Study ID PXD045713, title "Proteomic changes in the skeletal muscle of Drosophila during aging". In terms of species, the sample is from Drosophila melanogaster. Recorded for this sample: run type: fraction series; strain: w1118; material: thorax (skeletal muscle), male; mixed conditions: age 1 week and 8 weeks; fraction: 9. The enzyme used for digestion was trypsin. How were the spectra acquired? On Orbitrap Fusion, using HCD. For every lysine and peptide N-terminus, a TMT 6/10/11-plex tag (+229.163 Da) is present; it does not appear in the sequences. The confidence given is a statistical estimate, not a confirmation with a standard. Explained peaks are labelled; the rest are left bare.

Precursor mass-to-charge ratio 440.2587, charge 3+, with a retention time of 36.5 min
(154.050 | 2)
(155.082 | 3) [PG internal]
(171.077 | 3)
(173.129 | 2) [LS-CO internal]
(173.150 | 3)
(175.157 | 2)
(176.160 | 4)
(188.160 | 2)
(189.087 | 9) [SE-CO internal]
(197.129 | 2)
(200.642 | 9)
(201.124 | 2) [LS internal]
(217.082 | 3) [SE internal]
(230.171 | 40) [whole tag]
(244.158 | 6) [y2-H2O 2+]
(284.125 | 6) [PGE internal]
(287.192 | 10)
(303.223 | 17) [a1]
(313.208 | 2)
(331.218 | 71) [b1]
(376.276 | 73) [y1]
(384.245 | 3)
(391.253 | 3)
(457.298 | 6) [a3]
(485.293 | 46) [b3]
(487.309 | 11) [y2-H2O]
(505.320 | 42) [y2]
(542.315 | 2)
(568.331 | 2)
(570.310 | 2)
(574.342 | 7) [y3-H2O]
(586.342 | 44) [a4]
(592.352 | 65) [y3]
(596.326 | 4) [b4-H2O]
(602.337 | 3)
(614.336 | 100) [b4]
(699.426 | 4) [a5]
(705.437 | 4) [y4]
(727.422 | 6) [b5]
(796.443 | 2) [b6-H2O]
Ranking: {"TPGELSEK": "99%"}
Mods: only the fixed ones
Elemental formula: C52[13C]8H101N11[15N]2O19
Calculated monoisotopic mass: 1317.7546 Da
Precursor error: -0.2 ppm
Matched intensity: 92%
Backbone bonds with an ion: 6 of 7
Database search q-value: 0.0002
Stretches of unproven order: P2-G3